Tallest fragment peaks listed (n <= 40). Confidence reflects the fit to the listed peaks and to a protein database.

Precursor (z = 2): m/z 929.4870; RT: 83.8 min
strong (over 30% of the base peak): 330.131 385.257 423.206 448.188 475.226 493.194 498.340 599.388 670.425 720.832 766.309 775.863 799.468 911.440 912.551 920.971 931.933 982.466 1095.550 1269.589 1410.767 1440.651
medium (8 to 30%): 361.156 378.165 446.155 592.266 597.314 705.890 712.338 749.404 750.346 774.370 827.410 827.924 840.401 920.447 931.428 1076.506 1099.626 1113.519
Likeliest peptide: M[+15.9949]VNSPNTWIEATLPLR
Confidence in the match: 0.99
Chemical formula: C82H132N22O25S
Precursor mass error: +7.5 ppm
Share of listed intensity explained: 31%
Cleavages seen: 8 of 15
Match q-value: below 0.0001
From protein: Synaptotagmin-like protein 2 (SYTL2, Q9HCH5)
Organism: Homo sapiens
Precursor neutral mass: 1856.959 Da
Order not fixed by the main ion series: M1-N3, P5-W8, P14-R16
Explained peaks: 385.26 (y3); 498.34 (y4); 599.39 (y5); 670.43 (y6); 799.47 (y7); 912.55 (y8); 1410.77 (y12); 705.89 (y12^2+); 749.40 (y13^2+); 361.16 (b3); 448.19 (b4); 920.97 (precursor-NH3^2+)

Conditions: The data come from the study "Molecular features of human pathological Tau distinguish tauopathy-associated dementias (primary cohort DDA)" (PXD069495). Sample: Homo sapiens. Sample conditions: material: cerebral cortex; clinical group: chronic traumatic encephalopathy; extract: sarkosyl-insoluble fraction. Enzymatic digestion was performed using trypsin. These spectra were measured on timsTOF Pro.